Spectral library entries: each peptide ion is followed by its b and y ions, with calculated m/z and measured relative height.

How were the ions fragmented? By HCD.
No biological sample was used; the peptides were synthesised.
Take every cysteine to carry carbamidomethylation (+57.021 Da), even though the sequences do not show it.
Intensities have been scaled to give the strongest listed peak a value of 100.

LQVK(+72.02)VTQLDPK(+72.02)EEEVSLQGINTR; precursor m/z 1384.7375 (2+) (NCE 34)
175.119	14	y1
242.150	41	b2
276.167	7	y2
341.218	27	b3
390.210	17	y3
541.334	32	b4
560.315	23	y5
640.403	20	b5
688.374	14	y6
741.451	7	b6
801.458	12	y7
836.431	5	y14++
888.490	37	y8
982.593	6	b8
987.558	16	y9
1116.601	10	y10
1245.643	20	y11
1374.686	9	y12
1671.855	100	y14
1786.882	22	y15
1899.966	10	y16

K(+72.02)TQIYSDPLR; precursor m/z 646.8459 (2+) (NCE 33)
175.119	18	y1
288.203	2	y2
302.171	26	b2
375.693	1	y6++
385.256	100	y3
430.230	29	b3
500.283	6	y4
503.248	1	b8++
543.314	9	b4
587.315	23	y5
750.378	75	y6
863.462	46	y7
908.436	1	b7
991.521	61	y8
1092.568	33	y9

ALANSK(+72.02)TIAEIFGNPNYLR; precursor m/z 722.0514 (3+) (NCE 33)
175.119	100	y1
185.128	26	b2
288.203	11	y2
331.685	11	y5++
662.362	43	y5
758.404	9	b7
776.405	12	y6
833.426	45	y7
871.488	8	b8
980.495	47	y8
1093.579	28	y9